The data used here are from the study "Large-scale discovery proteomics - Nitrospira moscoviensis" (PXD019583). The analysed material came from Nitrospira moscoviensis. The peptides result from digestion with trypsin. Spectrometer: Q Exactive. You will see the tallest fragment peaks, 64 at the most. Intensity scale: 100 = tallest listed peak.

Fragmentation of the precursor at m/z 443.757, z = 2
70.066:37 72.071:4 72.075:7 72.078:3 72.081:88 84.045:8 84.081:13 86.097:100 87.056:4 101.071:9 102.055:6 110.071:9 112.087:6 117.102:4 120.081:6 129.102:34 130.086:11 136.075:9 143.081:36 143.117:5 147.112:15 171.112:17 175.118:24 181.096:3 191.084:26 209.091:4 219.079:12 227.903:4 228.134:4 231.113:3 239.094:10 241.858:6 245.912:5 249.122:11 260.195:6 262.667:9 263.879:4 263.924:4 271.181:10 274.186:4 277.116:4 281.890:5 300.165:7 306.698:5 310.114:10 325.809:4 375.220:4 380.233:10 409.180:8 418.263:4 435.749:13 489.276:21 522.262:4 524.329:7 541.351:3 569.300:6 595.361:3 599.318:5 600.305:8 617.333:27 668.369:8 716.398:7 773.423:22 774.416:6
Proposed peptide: LGVQTNVR
Estimated probability: 99%
Calculated monoisotopic mass: 885.5032 Da
Bonds covered: 6 of 7
Protein: Putative Enoyl-CoA hydratase (NITMOv2_0051, A0A0K2G6E1)
Protein positions: 230-237
Species: Nitrospira moscoviensis
Measured neutral mass: 885.499 Da
Stretches of unproven order: T5-N6
Ions assigned: imm(L/I) at 86.10, imm(V) at 72.08, y5 at 617.33, y1 at 175.12, y7 at 773.42, y4 at 489.28, b2 at 171.11, imm(Q) at 101.07, imm(Q-NH3) at 84.05, y5-NH3 at 600.31, y6 at 716.40, y5-H2O++ at 300.17, imm(R-NH3) at 112.09, y5-H2O at 599.32, a2 at 143.12, int(VQ) at 228.13, y2 at 274.19, imm(N) at 87.06